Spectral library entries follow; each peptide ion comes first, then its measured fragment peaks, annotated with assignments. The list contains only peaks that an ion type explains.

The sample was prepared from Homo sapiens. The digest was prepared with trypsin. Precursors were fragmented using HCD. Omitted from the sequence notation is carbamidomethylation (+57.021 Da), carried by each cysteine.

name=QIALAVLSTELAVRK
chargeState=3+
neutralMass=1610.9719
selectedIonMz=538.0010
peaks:
129.1026, 17 = y(1)-H2O; 130.0866, 24 = y(1)-NH3; 143.1181, 37 = internal AV-CO; 147.1131, 30 = y(1); 157.1337, 40 = internal IA-CO; 171.1131, 28 = internal AV
185.1287, 49 = internal IA; 201.1230, 15 = internal LS; 214.1551, 73 = a(2); 242.1508, 17 = b(2); 256.1660, 38 = internal ALA; 284.1966, 19 = internal LAV
355.2345, 18 = internal ALAV; 402.2819, 17 = y(3); 409.2458, 23 = b(4)-NH3; 452.2666, 29 = y(8)++; 473.3213, 49 = y(4); 479.2986, 46 = b(5)-H2O
508.8103, 42 = y(9)++; 531.9952, 25 = p-H2O+++; 558.3439, 31 = y(10)++; 578.3679, 50 = b(6)-H2O; 586.4039, 48 = y(5); 593.8621, 55 = y(11)++
650.4055, 16 = y(12)++; 715.4467, 41 = y(6); 816.4938, 38 = y(7); 903.5289, 100 = y(8); 1016.6115, 48 = y(9)
$$$$
Probability: 99%

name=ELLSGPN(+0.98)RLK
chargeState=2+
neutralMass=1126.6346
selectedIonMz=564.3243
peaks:
102.0554, 13 = a(1); 129.1025, 31 = y(1)-H2O; 130.0864, 21 = y(1)-NH3; 147.1130, 34 = y(1); 173.1287, 16 = internal LS-CO; 201.1236, 16 = internal LS
215.1393, 100 = a(2); 225.1235, 21 = b(2)-H2O; 243.1341, 79 = b(2); 343.2027, 11 = y(6)++; 386.7196, 22 = y(7)++; 416.2981, 15 = y(3)
443.2614, 27 = y(8)++; 555.3210, 42 = p-H2O++; 628.3788, 23 = y(5); 685.4006, 49 = y(6); 772.4318, 98 = y(7); 885.5170, 39 = y(8)
$$$$
Probability: 99%

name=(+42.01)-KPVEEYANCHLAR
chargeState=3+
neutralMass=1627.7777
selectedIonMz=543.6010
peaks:
110.0707, 17 = immonium H; 136.0752, 33 = immonium Y; 143.1176, 15 = a(1); 169.1332, 65 = internal PV-CO; 175.1186, 17 = y(1); 197.1283, 30 = internal PV
229.1163, 14 = internal VE; 246.1553, 33 = y(2); 326.1721, 20 = internal PVE; 359.2397, 40 = y(3); 367.2328, 16 = b(3); 455.2145, 17 = internal PVEE
486.8974, 73 = y(12)+++; 496.2997, 43 = y(4); 502.7423, 27 = y(8)++; 537.5939, 24 = p-H2O+++; 537.9245, 56 = p-NH3+++; 622.7818, 17 = y(10)-H2O++
625.3151, 23 = b(5); 631.7807, 44 = y(10)++; 656.3244, 26 = y(5); 681.3141, 55 = y(11)++; 721.3284, 20 = y(12)-NH3++; 729.8415, 100 = y(12)++
770.3710, 54 = y(6); 841.4079, 54 = y(7); 1004.4650, 38 = y(8); 1262.5538, 44 = y(10)
$$$$
Probability: 99%